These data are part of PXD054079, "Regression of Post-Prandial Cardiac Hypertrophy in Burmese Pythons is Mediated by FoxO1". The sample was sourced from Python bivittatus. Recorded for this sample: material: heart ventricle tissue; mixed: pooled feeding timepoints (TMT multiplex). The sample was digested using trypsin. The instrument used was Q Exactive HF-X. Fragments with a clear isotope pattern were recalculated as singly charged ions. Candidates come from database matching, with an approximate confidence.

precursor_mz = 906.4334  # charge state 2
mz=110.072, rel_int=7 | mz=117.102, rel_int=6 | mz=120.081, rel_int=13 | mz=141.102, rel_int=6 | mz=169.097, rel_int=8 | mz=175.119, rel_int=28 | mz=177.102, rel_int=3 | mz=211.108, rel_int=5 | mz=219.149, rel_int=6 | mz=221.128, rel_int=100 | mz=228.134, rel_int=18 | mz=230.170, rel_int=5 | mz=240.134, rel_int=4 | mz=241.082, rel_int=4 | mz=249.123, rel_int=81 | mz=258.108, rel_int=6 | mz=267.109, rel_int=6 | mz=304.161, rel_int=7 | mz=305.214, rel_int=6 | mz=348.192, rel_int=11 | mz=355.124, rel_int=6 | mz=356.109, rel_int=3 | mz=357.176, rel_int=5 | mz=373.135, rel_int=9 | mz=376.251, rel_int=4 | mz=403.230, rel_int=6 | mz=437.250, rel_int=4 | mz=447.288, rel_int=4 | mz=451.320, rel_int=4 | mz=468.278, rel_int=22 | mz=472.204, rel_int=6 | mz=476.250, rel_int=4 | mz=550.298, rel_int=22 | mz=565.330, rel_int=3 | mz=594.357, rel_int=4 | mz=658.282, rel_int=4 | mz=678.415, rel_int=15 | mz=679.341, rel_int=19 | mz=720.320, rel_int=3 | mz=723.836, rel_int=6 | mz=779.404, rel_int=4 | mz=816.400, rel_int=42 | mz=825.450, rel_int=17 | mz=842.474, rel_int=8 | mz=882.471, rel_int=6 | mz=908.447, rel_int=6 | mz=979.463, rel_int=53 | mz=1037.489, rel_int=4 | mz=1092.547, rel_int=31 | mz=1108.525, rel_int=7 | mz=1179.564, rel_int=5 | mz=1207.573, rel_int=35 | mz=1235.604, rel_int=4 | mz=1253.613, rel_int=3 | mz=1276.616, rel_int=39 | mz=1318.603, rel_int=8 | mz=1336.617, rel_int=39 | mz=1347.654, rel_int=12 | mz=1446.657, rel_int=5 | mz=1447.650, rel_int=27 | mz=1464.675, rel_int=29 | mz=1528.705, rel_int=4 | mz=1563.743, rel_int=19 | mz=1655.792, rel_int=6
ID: TFVQEDIYHEFVER
Match confidence: confident
PTMs: none; Formula: C83H118N20O26; Theoretical neutral mass: 1810.8526 Da; Explained intensity: 73%; Cleavages seen: 12 of 13; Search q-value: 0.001; Protein: aldehyde dehydrogenase (NAD(+)) (ALDH2, A0A9F2R1N7); Precursor neutral mass: 1810.852 Da; Order not shown by the fragments: T1-F2
Matched peaks: 221.128 (a2+); 249.123 (b2+); 979.463 (y7+); 816.400 (y6+); 1336.617 (y10+); 1207.573 (y9+); 1092.547 (y8+); 1464.675 (y11+); 175.119 (y1+); 1447.650 (y11-NH3+); 550.298 (y4+); 679.341 (y5+); 1563.743 (y12+); 228.134 (VQ internal); 120.081 (immonium F); 348.192 (b3+); 373.135 (QED internal); 1318.603 (y10-H2O+); 110.072 (immonium H); 304.161 (y2+); 723.836 (y11-H2O++); 472.204 (VQED internal); 258.108 (QE internal); 403.230 (y3+); 355.124 (QED-H2O internal); 267.109 (HE internal); 357.176 (VQE internal); 1446.657 (y11-H2O+); 476.250 (b4+); 720.320 (b6+)